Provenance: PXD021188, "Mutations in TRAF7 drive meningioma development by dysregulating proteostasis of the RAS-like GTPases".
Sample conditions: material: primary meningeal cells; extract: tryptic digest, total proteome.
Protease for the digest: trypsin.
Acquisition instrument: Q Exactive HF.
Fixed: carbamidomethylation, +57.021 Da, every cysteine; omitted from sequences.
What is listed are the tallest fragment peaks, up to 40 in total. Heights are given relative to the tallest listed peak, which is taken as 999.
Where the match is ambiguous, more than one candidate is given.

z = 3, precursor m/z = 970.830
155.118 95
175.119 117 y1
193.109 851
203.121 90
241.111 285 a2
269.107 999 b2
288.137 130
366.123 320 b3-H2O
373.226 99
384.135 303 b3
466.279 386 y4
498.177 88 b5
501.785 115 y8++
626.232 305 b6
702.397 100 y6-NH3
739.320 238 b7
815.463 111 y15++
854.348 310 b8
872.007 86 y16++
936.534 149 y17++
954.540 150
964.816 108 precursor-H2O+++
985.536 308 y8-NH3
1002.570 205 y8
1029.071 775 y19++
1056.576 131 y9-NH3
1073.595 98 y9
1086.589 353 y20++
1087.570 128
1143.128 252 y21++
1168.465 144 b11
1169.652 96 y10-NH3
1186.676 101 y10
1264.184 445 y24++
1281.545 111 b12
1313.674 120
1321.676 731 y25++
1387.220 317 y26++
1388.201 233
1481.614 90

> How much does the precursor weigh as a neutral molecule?
It comes to 2909.468 Da, via (m/z − 1.00728) × 3.

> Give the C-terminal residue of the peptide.
Arginine, written R.

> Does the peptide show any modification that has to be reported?
No modifications to list.

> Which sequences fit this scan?
HMDGGQIDGQEITATAVLAPWPRPPPR
Est. probability: 99%

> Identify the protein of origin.
RNA-binding protein with serine-rich domain 1 (RNPS1, Q15287), residues 222 to 248.

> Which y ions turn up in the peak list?
y1, y4, y8, y9, y10, y15, y16, y17, y19, y20, y21, y24, y25 and y26.

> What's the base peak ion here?
The peak at m/z 269.107 comes from b2, that is, the first 2 residues (HM), charge 1+.

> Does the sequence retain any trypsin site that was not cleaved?
No.